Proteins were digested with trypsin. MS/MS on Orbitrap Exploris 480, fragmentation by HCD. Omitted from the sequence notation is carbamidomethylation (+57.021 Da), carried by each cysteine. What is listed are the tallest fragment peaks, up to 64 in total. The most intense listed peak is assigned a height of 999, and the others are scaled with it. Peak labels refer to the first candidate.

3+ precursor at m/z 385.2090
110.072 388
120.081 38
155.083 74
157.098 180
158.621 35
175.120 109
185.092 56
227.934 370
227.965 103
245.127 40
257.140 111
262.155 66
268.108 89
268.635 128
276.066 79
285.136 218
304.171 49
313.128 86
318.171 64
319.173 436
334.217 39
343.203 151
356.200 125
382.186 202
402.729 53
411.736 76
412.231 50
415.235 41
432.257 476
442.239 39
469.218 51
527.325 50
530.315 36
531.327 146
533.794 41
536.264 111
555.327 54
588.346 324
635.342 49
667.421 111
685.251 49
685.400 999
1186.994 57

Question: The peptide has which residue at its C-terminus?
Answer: R, arginine.

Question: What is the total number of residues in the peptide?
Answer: Number of residues: 11.

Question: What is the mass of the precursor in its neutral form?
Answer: Neutral mass = 3 × (m/z − 1.00728) = 1152.605 Da.

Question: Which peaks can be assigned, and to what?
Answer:
- immonium H, 110.072
- immonium F, 120.081
- internal PG, 155.083
- a2, 157.098
- y1, 175.120
- b2, 185.092
- y2-NH3, 245.127
- internal FH-CO, 257.140
- y2, 262.155
- internal FH, 285.136
- y3, 319.173
- y7 2+, 343.203
- y10 3+, 356.200
- internal PFH, 382.186
- y8-H2O 2+, 402.729
- y8 2+, 411.736
- y4-NH3, 415.235
- y4, 432.257
- b4, 469.218
- y5, 531.327
- y10 2+, 533.794
- internal PFHPG, 536.264
- y6, 588.346
- y7, 685.400

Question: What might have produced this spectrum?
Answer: SPFHPGVLGSR - 99%